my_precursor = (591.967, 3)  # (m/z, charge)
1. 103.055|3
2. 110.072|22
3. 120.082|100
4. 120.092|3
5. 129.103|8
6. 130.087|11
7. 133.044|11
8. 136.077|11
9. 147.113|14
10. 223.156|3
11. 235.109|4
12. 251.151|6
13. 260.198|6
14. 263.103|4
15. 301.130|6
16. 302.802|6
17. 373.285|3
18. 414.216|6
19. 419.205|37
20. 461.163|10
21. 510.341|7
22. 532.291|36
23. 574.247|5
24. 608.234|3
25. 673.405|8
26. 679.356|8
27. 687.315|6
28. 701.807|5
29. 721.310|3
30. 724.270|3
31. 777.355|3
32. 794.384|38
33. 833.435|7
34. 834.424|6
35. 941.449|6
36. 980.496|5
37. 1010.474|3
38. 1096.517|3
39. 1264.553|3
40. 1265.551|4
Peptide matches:
- RFDLFDFC[+57.0215]YHLLK (99%)
Formula: C85H120N20O20S
Calculated monoisotopic mass: 1772.8708 Da
Share of listed intensity explained: 91%
Bond coverage: 10 of 12
Neutral mass: 1772.879 Da
Order not fixed by the main ion series: R1-D3
Marked peaks:
| m/z | ion |
|---|---|
| 110.07 | imm. H |
| 120.08 | imm. F |
| 129.10 | y1-H2O |
| 130.09 | y1-NH3 |
| 133.04 | imm. C(cam) |
| 136.08 | imm. Y |
| 147.11 | y1 |
| 223.16 | HL-CO internal |
| 235.11 | FD-CO internal |
| 251.15 | HL internal |
| 260.20 | y2 |
| 263.10 | FD internal |
| 301.13 | YH internal |
| 373.29 | y3 |
| 414.22 | YHL internal |
| 419.21 | b3 |
| 461.16 | C[+57.0215]YH internal |
| 510.34 | y4 |
| 532.29 | b4 |
| 574.25 | C[+57.0215]YHL internal |
| 608.23 | FC[+57.0215]YH internal |
| 673.41 | y5 |
| 679.36 | b5 |
| 777.36 | b6-NH3 |
| 794.38 | b6 |
| 833.44 | y6 |
| 941.45 | b7 |
| 980.50 | y7 |
| 1264.55 | b9 |
| 1265.55 | b9 M+1 |

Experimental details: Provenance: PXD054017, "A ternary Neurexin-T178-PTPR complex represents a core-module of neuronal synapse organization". Organisms in this study: Mus musculus and Rattus norvegicus. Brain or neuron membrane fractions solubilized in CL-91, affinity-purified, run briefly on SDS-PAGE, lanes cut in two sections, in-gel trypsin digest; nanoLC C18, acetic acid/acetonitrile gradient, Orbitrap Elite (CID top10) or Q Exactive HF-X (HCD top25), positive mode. The peptides come from proteins digested with trypsin. Precursor fragmentation: HCD.